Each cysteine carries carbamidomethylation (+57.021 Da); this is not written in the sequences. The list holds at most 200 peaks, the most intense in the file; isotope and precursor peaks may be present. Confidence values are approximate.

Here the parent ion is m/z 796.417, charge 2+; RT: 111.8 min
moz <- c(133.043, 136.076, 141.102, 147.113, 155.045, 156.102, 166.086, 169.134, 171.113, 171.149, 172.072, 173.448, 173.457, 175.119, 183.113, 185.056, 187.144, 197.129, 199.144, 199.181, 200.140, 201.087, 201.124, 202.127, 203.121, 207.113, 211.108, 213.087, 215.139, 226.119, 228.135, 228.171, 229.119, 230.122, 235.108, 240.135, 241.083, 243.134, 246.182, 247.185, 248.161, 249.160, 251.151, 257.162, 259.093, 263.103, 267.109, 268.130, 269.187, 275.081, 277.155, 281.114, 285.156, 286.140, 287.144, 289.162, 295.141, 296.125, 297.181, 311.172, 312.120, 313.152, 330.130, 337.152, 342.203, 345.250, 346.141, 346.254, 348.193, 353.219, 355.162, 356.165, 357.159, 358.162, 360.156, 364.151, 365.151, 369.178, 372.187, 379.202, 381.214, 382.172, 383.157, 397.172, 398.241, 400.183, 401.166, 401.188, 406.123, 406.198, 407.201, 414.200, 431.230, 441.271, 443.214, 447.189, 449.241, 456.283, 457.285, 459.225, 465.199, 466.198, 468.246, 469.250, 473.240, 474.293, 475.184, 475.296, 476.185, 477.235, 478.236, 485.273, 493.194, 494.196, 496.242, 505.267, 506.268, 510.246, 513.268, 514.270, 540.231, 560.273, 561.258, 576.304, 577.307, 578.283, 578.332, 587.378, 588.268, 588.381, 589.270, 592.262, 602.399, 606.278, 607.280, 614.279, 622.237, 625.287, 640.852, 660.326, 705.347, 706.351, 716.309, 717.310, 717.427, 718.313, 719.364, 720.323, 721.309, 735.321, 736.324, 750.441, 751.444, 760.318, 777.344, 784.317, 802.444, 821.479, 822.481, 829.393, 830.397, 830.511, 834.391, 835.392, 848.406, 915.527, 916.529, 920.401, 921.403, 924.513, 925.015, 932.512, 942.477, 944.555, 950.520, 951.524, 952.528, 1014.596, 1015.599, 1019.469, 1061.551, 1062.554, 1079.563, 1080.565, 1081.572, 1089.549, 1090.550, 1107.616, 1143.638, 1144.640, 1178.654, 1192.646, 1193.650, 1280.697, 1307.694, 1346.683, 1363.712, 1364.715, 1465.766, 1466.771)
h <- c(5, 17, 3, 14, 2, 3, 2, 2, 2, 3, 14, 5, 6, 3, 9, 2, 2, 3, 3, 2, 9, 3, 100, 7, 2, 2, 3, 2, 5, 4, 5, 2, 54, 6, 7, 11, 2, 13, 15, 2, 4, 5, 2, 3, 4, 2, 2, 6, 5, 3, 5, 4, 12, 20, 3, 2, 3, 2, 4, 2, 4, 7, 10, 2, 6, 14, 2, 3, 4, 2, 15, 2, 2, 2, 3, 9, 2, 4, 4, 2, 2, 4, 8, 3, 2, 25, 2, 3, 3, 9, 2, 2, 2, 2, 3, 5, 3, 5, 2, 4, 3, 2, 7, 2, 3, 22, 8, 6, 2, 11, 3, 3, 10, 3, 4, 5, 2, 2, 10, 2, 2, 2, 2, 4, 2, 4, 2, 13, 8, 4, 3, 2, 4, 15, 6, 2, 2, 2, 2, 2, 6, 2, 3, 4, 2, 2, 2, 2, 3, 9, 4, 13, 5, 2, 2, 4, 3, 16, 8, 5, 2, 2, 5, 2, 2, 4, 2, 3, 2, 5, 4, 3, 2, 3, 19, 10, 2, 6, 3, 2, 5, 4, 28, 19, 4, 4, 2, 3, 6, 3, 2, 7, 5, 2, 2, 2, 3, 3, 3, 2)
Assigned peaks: a2 at 201.12 | b2 at 229.12 | y9 at 1079.56 | b4 at 400.18 | y4 at 474.29 | b3 at 286.14 | y8 at 950.52 | y9 M+1 at 1080.57 | immonium Y at 136.08 | y7 at 821.48 | y2 at 246.18 | int. GN at 172.07 | y1 at 147.11 | y3 at 345.25 | int. IE at 243.13 | y6 at 750.44 | y5 at 587.38 | int. LGN at 285.16 | int. EAYI at 477.24 | b5 at 513.27 | int. EEAY at 493.19 | y8 M+1 at 951.52 | int. EEA at 330.13 | int. YIE at 406.20 | int. NI-CO at 200.14 | int. EAY at 364.15 | y7 M+1 at 822.48 | b4-NH3 at 383.16 | a2 M+1 at 202.13 | y10 at 1192.65 | int. AY at 235.11 | int. IEV at 342.20 | b3-H2O at 268.13 | b2 M+1 at 230.12 | y4 M+1 at 475.30 | y4-H2O at 456.28 | y9-H2O at 1061.55 | int. NI at 228.14 | int. YI at 277.16 | y10 M+1 at 1193.65 | y6 M+1 at 751.44 | int. IE-CO at 215.14 | int. YIEV at 505.27 | int. YI-CO at 249.16 | a4 at 372.19 | y9 M+2 at 1081.57 | b5-NH3 at 496.24 | int. EE at 259.09 | y9-H2O M+1 at 1062.55 | int. EEA-H2O at 312.12 | b4-H2O at 382.17 | int. AYI at 348.19 | y5 M+1 at 588.38 | y12 at 1363.71 | int. EAYI M+1 at 478.24 | int. VV at 199.14 | int. IEEA at 443.21 | a5 at 485.27 | int. VV-CO at 171.15 | int. EEAY M+1 at 494.20 | y3 M+1 at 346.25 | b2-H2O at 211.11 | int. EA at 201.09 | y8-H2O at 932.51 | b4 M+1 at 401.19 | y12 M+1 at 1364.72 | b3 M+1 at 287.14 | int. AY-CO at 207.11 | int. YIE M+1 at 407.20 | b5 M+1 at 514.27 | b6-NH3 at 625.29 | int. GNIE at 414.20 | y8 M+2 at 952.53 | int. LG at 171.11 | int. EAY M+1 at 365.15 | int. EAY-H2O at 346.14 | y2 M+1 at 247.19 | y2-H2O at 228.17 | int. LGNI at 398.24 | int. IEVV at 441.27 | int. YIEV M+1 at 506.27 | y4-H2O M+1 at 457.29 | y12-NH3 at 1346.68 | int. EE-H2O at 241.08
Match: DLGNIEEAYIEVVK - almost certain
Explained intensity: 65%; Protein: Phosphoribosylaminoimidazole-succinocarboxamide synthase (purC, Q8REV1); Protein positions: 218-231

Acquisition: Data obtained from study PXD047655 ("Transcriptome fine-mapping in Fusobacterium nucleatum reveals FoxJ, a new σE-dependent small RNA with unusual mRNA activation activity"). Sample from Fusobacterium nucleatum subsp. nucleatum ATCC 23726. Recorded for this sample: strain: ATCC 23726; material: cells; genome: NZ_CP028109.1. The protease here was trypsin. The instrument was Orbitrap Fusion, and the fragmentation method was HCD.